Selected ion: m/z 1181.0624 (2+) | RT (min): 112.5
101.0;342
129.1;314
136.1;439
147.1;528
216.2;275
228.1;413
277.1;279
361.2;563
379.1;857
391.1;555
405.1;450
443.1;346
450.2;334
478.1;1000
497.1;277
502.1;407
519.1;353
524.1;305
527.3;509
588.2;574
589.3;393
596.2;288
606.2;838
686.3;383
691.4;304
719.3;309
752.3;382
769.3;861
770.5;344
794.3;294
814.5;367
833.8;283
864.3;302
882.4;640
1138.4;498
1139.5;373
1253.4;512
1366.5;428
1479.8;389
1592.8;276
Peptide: YSQVQYILLDPSC(cam)SGSGMLSR
Assignment confidence: good, 90%
Error: -1.6 ppm | Matched intensity: 50% | Backbone bonds with an ion: 9 of 20 | Source protein: 28S rRNA (cytosine-C(5))-methyltransferase (Nsun5, Q8K4F6) | Location: 296-316 | Organism: Mus musculus | Stretches of unproven order: Y1-Q3, P11-C13, S14-R21
Annotated peaks: 361.2 = b3-H2O, 379.1 = b3, 450.2 = a4, 478.1 = b4, 588.2 = b5-H2O, 606.2 = b5, 752.3 = b6-NH3, 769.3 = b6, 794.3 = y8, 882.4 = b7, 1138.4 = y11, 1139.5 = y11 M+1, 1253.4 = y12, 1366.5 = y13, 1479.8 = y14, 1592.8 = y15

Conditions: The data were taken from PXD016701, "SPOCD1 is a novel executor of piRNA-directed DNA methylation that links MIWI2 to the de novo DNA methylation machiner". The material is from Mus musculus. Recorded for this sample: material: foetal testis; time: embryonic day 16.5; genotype: Spocd1 HA-tagged (Spocd1HA/+); treatment: benzonase; extract: anti-HA immunoprecipitation. Cleavage enzyme: trypsin. Precursors were fragmented using HCD; instrument: Orbitrap Fusion Lumos. Low-resolution MS/MS; allow 0.5 m/z on fragment masses.